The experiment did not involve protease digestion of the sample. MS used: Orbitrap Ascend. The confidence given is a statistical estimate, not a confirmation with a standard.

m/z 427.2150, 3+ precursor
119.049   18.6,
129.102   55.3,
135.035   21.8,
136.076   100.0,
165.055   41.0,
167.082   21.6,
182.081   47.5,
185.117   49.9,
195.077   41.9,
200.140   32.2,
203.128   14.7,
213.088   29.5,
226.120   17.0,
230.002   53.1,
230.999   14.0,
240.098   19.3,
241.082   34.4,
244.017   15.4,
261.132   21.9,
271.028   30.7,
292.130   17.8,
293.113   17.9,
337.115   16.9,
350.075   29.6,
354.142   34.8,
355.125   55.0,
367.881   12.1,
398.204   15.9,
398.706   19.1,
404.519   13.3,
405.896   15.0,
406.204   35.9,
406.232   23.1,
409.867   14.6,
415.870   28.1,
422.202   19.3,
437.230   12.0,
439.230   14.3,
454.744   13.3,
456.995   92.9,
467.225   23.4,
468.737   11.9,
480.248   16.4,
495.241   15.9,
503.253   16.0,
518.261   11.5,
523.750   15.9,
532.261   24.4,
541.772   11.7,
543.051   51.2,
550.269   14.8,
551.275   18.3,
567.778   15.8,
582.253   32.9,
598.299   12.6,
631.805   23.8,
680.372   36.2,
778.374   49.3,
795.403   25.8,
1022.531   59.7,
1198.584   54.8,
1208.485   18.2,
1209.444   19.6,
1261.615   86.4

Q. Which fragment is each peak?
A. 182.08 y1+, 680.37 y5+, 795.40 y6+, 398.20 y6++, 454.74 y7++, 1022.53 y8+, 292.13 y2-H2O+, 293.11 y2-NH3+, 778.37 y6-NH3+, 503.25 y8-NH3++, 567.78 y9-NH3++, 240.10 b2-H2O+, 241.08 b2-NH3+, 354.14 b3-H2O+, 355.13 b3-NH3+, 467.23 b4-H2O+, 582.25 b5-H2O+, 136.08 immonium Y

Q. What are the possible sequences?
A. QENIDKKNQY (secure, 99%)

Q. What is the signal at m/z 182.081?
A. The peak at m/z 182.081 is y1+: the last residue (Y), charge 1+.